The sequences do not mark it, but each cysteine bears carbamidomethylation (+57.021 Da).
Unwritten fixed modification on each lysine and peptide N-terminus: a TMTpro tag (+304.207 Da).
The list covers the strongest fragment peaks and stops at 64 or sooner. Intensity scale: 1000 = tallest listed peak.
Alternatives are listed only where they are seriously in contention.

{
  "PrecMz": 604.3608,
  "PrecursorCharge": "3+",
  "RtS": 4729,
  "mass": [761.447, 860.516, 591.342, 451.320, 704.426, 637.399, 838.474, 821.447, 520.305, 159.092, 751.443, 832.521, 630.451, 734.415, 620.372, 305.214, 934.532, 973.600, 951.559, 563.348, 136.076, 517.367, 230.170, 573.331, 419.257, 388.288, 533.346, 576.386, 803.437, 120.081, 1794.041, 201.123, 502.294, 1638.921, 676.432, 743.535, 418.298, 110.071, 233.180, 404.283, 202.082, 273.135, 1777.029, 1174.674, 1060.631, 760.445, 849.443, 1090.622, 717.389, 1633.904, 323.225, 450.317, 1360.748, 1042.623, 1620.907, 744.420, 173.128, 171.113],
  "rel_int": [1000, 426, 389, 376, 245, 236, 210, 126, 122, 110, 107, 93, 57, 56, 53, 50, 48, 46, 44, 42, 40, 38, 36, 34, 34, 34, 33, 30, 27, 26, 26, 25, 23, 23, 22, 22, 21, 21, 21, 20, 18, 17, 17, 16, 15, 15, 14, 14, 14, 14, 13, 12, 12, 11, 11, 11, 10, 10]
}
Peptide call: NTALGVISNWK [near certain]
PTMs: only the fixed ones
Formula: C70[13C]14H137N17[15N]4O22
Theoretical neutral mass: 1810.0598 Da
Backbone bonds with an ion: 10 of 10
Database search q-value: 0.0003
Measured neutral mass: 1810.061 Da
Order taken from the database: none
Labelled peaks: 761.447 = b5, 860.516 = b6, 591.342 = b3, 451.320 = y1, 704.426 = b4, 637.399 = y2, 838.474 = y4, 821.447 = y4-NH3, 520.305 = b2, 159.092 = immonium W, 751.443 = y3, 832.521 = a6, 734.415 = y3-NH3, 620.372 = y2-NH3, 305.214 = tag ion, 934.532 = y5-NH3, 973.600 = b7, 951.559 = y5, 563.348 = a3, 573.331 = b3-H2O, 419.257 = b1, 201.123 = int IS, 502.294 = b2-H2O, 676.432 = a4, 202.082 = int SN, 1174.674 = b9, 1060.631 = b8, 1090.622 = y7-NH3, 1360.748 = b10, 1042.623 = b8-H2O, 744.420 = b5-NH3, 173.128 = int IS-CO, 171.113 = int LG

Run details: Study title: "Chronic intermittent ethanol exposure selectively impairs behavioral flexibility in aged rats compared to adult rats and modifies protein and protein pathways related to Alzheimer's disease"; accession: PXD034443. Sampled organism(s): Rattus norvegicus. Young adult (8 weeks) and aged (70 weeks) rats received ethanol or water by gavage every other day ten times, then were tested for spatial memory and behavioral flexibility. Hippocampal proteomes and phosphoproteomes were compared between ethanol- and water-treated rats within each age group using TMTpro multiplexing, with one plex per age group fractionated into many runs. Sample conditions: material: hippocampus; time: young adult (8 weeks old at start); tmt mix: ethanol gavage and water gavage rats; fraction: 18. The digestion used trypsin. Measurements were performed with Q Exactive HF as the instrument.